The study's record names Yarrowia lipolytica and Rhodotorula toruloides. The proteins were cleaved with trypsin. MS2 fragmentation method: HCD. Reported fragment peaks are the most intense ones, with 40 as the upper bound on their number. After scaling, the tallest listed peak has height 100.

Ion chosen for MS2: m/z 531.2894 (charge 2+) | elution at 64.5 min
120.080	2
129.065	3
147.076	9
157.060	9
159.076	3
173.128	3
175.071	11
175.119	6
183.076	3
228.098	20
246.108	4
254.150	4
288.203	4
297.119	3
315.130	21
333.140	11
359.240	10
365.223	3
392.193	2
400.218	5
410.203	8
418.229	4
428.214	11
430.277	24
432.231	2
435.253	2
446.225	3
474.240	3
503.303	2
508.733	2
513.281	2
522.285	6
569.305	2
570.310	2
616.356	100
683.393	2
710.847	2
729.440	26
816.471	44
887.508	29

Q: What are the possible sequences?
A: SSASIWAALR, very strong

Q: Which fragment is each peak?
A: 175.119: y1, 288.203: y2, 359.240: y3, 430.277: y4, 616.356: y5, 729.440: y6, 365.223: y6^2, 816.471: y7, 887.508: y8, 175.071: b2, 246.108: b3, 333.140: b4, 446.225: b5, 435.253: y8-H2O^2, 157.060: b2-H2O, 228.098: b3-H2O, 315.130: b4-H2O, 428.214: b5-H2O, 147.076: a2, 418.229: a5, 522.285: p-H2O^2, 159.076: internal SA